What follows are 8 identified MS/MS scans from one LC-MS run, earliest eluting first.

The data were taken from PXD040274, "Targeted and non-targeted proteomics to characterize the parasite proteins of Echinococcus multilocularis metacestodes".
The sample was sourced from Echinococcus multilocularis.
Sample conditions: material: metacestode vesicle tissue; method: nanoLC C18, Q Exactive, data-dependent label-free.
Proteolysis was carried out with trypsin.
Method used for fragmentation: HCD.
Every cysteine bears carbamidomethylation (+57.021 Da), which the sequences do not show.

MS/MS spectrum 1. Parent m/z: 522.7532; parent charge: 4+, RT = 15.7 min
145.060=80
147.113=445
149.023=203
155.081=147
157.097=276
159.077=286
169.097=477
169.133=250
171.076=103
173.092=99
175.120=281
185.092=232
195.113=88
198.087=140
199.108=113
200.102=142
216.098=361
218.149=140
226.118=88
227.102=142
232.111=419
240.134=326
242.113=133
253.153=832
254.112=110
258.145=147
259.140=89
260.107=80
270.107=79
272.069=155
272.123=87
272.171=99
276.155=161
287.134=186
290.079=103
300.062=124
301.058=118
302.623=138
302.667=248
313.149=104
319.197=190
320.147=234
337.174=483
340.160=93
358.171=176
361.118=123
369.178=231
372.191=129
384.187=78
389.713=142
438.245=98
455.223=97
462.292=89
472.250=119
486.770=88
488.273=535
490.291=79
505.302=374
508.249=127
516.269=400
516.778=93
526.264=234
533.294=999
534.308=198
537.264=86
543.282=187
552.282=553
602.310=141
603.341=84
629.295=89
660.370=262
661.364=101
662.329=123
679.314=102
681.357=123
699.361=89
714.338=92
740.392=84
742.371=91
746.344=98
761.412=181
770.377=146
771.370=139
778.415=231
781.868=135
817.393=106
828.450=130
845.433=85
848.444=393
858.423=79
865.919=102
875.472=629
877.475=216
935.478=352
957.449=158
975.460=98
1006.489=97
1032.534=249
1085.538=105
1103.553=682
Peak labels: {"y1": 147.113, "b2": 159.077, "b3-H2O": 198.087, "int. GAA": 200.102, "b3": 216.098, "int. AAP": 240.134, "int. AAE-H2O": 254.112, "y2-H2O": 258.145, "a4": 259.140, "int. AAE": 272.123, "y2": 276.155, "b4": 287.134, "b5-H2O": 340.160, "b5": 358.171, "int. AEC": 361.118, "int. PAAE": 369.178, "b6": 455.223, "b7-H2O": 508.249, "b7": 526.264, "y9-H2O++": 543.282, "y9++": 552.282, "y5": 662.329, "int. PESKKE": 699.361, "y12++": 746.344, "y13++": 781.868, "y14++": 817.393, "y15++": 865.919, "y7": 877.475, "y8": 1006.489, "y9-H2O": 1085.538, "y9": 1103.553}
Putative IDs: {"ASGAAPAAECVPESKKEEEK": "99%"}
PTMs: only the fixed ones
Formula: C86H142N24O34S
Theoretical neutral mass: 2086.9841 Da

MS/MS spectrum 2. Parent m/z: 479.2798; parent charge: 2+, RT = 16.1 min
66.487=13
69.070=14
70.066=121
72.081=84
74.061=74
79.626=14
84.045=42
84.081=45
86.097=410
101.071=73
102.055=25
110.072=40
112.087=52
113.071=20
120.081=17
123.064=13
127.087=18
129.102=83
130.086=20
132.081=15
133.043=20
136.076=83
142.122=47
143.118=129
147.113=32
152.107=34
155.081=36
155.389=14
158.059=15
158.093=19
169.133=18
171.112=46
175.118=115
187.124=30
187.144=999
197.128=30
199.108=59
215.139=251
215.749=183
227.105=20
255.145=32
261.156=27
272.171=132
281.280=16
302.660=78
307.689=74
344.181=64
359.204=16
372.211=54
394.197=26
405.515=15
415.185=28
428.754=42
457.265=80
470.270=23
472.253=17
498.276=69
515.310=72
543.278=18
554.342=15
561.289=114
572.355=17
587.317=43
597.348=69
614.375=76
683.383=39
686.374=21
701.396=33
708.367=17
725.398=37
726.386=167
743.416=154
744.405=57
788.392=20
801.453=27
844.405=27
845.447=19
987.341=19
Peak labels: {"immonium P": 70.066, "immonium V": 72.081, "a1": 74.061, "immonium E-H2O": 84.045, "immonium L/I": 86.097, "immonium E": 102.055, "immonium R-NH3": 112.087, "y1-NH3": 158.093, "y1": 175.118, "a2": 187.144, "b2-H2O": 197.128, "b2": 215.139, "y2-NH3": 255.145, "y2": 272.171, "y5++": 307.689, "b3": 344.181, "y6++": 372.211, "y7++": 428.754, "precursor-H2O++": 470.270, "int. EVSR": 472.253, "y4-NH3": 498.276, "y4": 515.310, "y5-NH3": 597.348, "y5": 614.375, "b6": 686.374, "y6-H2O": 725.398, "y6-NH3": 726.386, "y6": 743.416}
Putative IDs: {"TIEVSRPR": "99%"}
PTMs: none
Formula: C40H72N14O13
Theoretical neutral mass: 956.5403 Da

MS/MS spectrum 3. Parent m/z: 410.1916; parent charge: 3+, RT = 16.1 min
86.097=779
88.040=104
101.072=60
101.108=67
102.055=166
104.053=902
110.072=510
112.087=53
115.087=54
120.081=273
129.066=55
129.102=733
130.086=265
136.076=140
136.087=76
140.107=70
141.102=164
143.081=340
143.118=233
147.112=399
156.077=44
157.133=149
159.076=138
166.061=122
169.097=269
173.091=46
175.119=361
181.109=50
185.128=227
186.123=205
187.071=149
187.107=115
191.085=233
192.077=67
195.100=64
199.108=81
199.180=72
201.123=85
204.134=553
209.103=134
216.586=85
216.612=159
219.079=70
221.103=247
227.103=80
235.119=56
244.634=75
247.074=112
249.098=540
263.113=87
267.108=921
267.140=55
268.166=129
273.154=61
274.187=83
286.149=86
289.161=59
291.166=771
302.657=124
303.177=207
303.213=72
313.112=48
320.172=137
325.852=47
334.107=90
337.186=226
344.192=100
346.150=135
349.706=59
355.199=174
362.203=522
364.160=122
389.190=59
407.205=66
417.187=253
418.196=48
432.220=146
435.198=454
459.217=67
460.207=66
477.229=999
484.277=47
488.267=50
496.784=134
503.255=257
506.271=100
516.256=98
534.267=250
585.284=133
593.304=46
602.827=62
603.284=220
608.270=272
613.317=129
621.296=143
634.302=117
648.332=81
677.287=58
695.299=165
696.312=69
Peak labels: {"immonium D": 88.040, "immonium K": 101.108, "a1": 102.055, "immonium M": 104.053, "immonium H": 110.072, "y1-H2O": 129.102, "y1-NH3": 130.086, "int. PA-CO": 141.102, "y1": 147.112, "int. AS": 159.076, "int. PA": 169.097, "y4-NH3++": 173.091, "y2-H2O": 186.123, "int. DA": 187.071, "y2-NH3": 187.107, "int. SM-CO": 191.085, "y2": 204.134, "int. SM": 219.079, "int. HP": 235.119, "int. MD": 247.074, "b2-H2O": 249.098, "b2": 267.108, "int. PAV": 268.166, "y3-H2O": 273.154, "y3": 291.166, "int. SMD": 334.107, "y4-H2O": 344.192, "b3-H2O": 346.150, "int. PAVS": 355.199, "y4": 362.203, "b3": 364.160, "a4": 407.205, "b4-H2O": 417.187, "b4": 435.198, "y5-H2O": 459.217, "y5-NH3": 460.207, "y5": 477.229, "a5": 506.271, "b5-H2O": 516.256, "b5": 534.267, "a6": 593.304, "b6-H2O": 603.284, "y6": 608.270, "b6": 621.296, "y7-H2O": 677.287, "y7": 695.299}
Putative IDs: {"EHPAVSMDASGK": "99%"}
PTMs: none
Formula: C50H81N15O19S
Theoretical neutral mass: 1227.5554 Da

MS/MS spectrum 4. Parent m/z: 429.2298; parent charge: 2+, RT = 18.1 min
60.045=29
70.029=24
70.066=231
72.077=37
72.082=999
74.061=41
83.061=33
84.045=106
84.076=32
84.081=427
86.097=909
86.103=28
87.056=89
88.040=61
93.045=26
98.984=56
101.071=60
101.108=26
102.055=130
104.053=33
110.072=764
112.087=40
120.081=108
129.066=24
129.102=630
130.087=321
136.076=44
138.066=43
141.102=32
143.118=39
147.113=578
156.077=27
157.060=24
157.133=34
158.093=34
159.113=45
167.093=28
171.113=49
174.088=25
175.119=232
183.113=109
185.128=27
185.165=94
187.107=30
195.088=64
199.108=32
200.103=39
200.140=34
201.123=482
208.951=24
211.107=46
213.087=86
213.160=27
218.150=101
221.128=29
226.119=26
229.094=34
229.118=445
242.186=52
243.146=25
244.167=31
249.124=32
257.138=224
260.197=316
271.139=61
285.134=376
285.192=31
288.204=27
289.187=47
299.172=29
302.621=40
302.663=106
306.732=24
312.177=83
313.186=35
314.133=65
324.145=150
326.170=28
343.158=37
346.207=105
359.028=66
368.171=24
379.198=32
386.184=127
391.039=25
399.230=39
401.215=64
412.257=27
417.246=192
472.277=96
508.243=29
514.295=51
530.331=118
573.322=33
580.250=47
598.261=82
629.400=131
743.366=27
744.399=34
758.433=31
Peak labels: {"immonium P": 70.066, "immonium T": 74.061, "immonium K-NH3": 84.081, "immonium L/I": 86.097, "immonium D": 88.040, "immonium K": 101.108, "immonium H": 110.072, "immonium F": 120.081, "y1-H2O": 129.102, "y1-NH3": 130.087, "y1": 147.113, "y2-H2O": 242.186, "a2": 257.138, "y2": 260.197, "b2": 285.134, "int. TPD": 314.133, "int. PDI": 326.170, "b3-H2O": 368.171, "b3": 386.184, "y4": 472.277, "y5": 573.322, "b5-H2O": 580.250, "b5": 598.261}
Putative IDs: {"HFTPDIK": "95%"}
PTMs: none
Formula: C40H60N10O11
Theoretical neutral mass: 856.4443 Da

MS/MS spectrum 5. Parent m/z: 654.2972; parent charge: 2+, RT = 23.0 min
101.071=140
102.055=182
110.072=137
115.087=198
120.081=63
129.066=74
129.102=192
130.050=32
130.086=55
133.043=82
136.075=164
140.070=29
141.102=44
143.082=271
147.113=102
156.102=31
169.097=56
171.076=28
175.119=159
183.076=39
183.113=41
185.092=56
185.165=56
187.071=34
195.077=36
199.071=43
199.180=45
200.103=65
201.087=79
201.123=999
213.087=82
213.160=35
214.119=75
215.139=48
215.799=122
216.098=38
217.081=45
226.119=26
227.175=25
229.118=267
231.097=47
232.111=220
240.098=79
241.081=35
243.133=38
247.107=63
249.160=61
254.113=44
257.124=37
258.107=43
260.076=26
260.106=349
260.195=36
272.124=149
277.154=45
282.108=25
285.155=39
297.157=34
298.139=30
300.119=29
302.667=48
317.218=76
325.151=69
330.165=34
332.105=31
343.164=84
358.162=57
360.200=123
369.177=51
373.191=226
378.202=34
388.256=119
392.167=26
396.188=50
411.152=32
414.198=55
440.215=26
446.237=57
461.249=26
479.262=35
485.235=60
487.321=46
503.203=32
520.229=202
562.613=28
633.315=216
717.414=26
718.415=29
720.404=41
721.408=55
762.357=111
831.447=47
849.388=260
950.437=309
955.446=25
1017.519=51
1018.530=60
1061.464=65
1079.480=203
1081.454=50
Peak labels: {"immonium E": 102.055, "immonium C(cam)": 133.043, "y1": 175.119, "a2": 201.123, "b2": 229.118, "a3": 330.165, "b3": 358.162, "y4": 360.200, "y5-NH3": 503.203, "y5": 520.229, "y6": 633.315, "y7": 762.357, "y8": 849.388, "y9": 950.437, "y10-H2O": 1061.464, "y10": 1079.480}
Putative IDs: {"DIETSELCGGAR": "99%"}
PTMs: only the fixed ones
Formula: C51H86N16O22S
Theoretical neutral mass: 1306.5823 Da

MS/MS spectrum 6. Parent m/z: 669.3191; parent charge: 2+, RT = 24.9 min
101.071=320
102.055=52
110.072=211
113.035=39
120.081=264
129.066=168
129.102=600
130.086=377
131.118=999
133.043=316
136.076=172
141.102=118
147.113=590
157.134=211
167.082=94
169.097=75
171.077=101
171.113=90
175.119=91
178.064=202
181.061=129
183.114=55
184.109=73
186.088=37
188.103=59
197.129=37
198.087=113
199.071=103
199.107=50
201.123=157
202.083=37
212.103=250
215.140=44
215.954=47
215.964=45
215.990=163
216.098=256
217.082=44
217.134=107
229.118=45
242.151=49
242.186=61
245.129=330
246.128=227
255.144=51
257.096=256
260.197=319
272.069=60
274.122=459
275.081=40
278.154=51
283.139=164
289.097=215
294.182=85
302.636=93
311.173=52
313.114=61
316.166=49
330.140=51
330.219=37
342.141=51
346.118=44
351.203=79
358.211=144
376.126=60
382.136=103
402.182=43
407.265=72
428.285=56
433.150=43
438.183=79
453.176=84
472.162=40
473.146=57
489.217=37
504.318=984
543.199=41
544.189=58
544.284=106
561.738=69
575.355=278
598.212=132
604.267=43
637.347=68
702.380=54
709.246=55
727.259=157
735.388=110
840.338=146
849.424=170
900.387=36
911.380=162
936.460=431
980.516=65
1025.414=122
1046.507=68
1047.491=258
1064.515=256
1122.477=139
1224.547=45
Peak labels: {"immonium Q": 101.071, "immonium F": 120.081, "y1-H2O": 129.102, "y1-NH3": 130.086, "immonium C(cam)": 133.043, "y1": 147.113, "y2-H2O": 242.186, "a2": 246.128, "y2": 260.197, "b2": 274.122, "int. APF": 316.166, "int. QSN": 330.140, "int. NCA": 346.118, "int. PFI": 358.211, "int. CQS": 376.126, "b3": 402.182, "y3": 407.265, "int. SNCA": 433.150, "b4": 489.217, "y4": 504.318, "y5": 575.355, "y10-NH3++": 604.267, "y6": 735.388, "y7": 849.424, "y8": 936.460, "y9-H2O": 1046.507, "y9-NH3": 1047.491, "y9": 1064.515, "y10": 1224.547}
Putative IDs: {"LCQSNCAPFIK": "99%"}
PTMs: only the fixed ones
Formula: C57H92N16O17S2
Theoretical neutral mass: 1336.6268 Da

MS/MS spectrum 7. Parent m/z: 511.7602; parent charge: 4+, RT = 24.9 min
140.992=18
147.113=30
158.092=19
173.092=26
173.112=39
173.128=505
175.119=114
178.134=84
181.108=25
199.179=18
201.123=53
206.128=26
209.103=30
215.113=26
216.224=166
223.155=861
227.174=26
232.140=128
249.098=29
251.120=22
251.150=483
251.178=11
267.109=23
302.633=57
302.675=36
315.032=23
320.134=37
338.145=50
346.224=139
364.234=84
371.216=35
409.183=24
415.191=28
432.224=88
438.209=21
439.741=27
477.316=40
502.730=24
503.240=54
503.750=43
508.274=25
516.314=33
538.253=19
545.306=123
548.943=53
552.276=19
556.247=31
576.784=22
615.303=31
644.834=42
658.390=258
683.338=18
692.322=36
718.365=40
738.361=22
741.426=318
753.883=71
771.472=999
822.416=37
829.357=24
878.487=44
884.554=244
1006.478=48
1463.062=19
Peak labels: {"y1-NH3": 158.092, "a2": 173.128, "y1": 175.119, "b2": 201.123, "int. AEH-H2O": 320.134, "int. AEH": 338.145, "y6++": 371.216, "int. AEHA": 409.183, "y7++": 439.741, "y8++": 508.274, "y4": 516.314, "b5": 538.253, "y15+++": 615.303, "y10++": 644.834, "y11++": 718.365, "b7-H2O": 738.361, "y6": 741.426, "y12++": 753.883, "y13++": 822.416, "y7": 878.487}
Putative IDs: {"SLAEHAFLCHHPQVIER": "99%"}
PTMs: only the fixed ones
Formula: C90H138N28O25S
Theoretical neutral mass: 2043.0109 Da
Apparently also in the isolation window: HIILLAEGR (2+), giving y2 232.140, b2 251.150, b3 364.234, b4 477.316, y5 545.306, y6 658.390, y7 771.472, y8 884.554

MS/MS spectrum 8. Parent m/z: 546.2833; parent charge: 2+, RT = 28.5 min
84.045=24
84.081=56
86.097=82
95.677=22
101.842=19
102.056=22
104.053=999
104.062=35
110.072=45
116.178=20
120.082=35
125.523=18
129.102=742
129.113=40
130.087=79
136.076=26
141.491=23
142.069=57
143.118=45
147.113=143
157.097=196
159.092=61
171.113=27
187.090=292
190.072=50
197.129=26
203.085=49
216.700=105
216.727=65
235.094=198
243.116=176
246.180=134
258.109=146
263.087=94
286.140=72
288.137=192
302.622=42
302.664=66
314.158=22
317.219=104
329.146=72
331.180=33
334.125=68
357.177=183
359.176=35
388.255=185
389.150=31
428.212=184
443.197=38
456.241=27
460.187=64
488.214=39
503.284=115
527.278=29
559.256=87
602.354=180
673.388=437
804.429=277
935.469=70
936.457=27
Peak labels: {"immonium K-NH3": 84.081, "immonium M": 104.053, "a2": 129.102, "y1-NH3": 130.087, "int. AV-CO": 143.118, "y1": 147.113, "b2": 157.097, "int. AV": 171.113, "int. MA": 203.085, "int. MM-CO": 235.094, "y2": 246.180, "int. DAA": 258.109, "int. MM": 263.087, "int. AVD": 286.140, "b3": 288.137, "y3": 317.219, "int. MMA": 334.125, "int. AVDA": 357.177, "y4": 388.255, "y5": 503.284, "y6": 602.354, "y7": 673.388, "y8": 804.429, "y9": 935.469}
Putative IDs: {"GVMMAVDAAVK": "99%"}
PTMs: none
Formula: C46H82N12O14S2
Theoretical neutral mass: 1090.5515 Da